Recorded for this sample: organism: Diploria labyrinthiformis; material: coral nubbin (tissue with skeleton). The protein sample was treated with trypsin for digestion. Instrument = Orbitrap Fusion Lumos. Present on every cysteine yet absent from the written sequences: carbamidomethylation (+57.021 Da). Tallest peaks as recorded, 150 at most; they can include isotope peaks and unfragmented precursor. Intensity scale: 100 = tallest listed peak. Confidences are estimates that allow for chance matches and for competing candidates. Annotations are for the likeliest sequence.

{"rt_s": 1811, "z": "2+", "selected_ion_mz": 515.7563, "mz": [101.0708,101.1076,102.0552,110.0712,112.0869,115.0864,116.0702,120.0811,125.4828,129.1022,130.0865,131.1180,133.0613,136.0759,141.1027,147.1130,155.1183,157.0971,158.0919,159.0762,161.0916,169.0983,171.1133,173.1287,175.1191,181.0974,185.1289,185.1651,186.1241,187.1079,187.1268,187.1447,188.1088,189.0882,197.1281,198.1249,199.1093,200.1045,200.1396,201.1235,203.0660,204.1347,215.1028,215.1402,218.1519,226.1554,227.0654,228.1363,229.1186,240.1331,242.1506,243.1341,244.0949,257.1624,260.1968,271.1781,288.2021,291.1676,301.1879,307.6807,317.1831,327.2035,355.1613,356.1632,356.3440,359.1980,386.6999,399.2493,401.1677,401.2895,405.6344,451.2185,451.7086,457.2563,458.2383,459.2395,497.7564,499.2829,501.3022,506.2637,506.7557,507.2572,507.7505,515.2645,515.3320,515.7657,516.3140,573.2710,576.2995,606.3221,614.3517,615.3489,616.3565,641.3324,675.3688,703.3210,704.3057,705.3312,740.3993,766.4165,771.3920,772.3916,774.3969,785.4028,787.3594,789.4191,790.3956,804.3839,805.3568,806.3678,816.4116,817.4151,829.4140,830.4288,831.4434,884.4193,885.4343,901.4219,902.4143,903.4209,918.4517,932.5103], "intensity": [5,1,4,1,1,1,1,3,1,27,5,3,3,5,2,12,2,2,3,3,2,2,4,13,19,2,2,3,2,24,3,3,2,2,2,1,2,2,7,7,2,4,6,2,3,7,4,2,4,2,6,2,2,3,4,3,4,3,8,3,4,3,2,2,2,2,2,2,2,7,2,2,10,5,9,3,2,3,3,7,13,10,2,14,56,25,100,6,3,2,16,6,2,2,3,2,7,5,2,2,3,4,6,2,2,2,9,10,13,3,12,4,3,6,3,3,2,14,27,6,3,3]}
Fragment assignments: 175.1191 y1 +R; 704.3057 y6; 805.3568 y7 +T; 902.4143 y8 +P; 451.7086 y8^2; 226.1554 b2 +KP; 327.2035 b3 +T; 573.2710 b5 +MD; 158.0919 y1-NH3; 101.1076 a1; 112.0869 imm(R-NH3); 903.4209 y8 iso1
Sequence: KPTMDAPN(deam)R
Confidence: confident, 98%
Modified residues: deamidation on N8; Matched intensity: 13%; Precursor neutral mass: 1029.498 Da; Residues whose order the peaks leave open: M4-D5, A6-N8